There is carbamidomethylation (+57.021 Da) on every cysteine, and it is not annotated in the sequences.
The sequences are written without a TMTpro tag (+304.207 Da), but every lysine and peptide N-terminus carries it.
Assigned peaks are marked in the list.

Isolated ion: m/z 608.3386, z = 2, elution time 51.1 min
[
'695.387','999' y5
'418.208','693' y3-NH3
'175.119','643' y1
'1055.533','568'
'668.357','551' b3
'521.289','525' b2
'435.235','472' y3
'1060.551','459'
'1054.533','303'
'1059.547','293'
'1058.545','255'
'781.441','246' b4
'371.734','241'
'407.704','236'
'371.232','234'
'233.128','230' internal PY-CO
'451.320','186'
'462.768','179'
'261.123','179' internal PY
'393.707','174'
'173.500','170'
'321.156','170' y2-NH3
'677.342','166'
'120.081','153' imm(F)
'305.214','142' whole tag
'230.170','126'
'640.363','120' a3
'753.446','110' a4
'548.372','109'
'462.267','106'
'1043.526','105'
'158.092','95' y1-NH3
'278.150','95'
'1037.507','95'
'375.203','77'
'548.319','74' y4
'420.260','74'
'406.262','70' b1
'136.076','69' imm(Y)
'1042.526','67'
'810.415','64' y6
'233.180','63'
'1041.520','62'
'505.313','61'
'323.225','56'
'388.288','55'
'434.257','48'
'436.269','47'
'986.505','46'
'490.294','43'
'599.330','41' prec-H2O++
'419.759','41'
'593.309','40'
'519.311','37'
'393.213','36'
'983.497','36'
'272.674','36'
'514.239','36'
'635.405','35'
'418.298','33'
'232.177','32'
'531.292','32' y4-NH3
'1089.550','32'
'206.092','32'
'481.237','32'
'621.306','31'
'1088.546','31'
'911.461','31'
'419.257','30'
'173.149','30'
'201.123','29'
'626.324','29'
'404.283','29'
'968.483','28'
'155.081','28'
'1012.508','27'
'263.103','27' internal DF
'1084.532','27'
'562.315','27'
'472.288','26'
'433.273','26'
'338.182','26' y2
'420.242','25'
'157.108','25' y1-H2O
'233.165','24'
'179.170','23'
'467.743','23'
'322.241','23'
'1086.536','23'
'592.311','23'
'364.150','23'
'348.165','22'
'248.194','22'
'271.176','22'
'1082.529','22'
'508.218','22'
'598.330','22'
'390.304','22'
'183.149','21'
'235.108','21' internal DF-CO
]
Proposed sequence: TDFIPYR (99%)
Chemical formula: C51[13C]7H87N11[15N]2O15
Calculated monoisotopic mass: 1214.6620 Da
Intensity explained: 49%
Backbone bonds with an ion: 6 of 6
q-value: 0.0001
Observed mass: 1214.663 Da
Order not fixed by the main ion series: none

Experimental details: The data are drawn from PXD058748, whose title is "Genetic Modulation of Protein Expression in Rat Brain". Sample source (organism): Rattus norvegicus. The sample: material: whole brain. The proteins had been digested by trypsin. How were the spectra acquired? On Orbitrap Fusion, using HCD.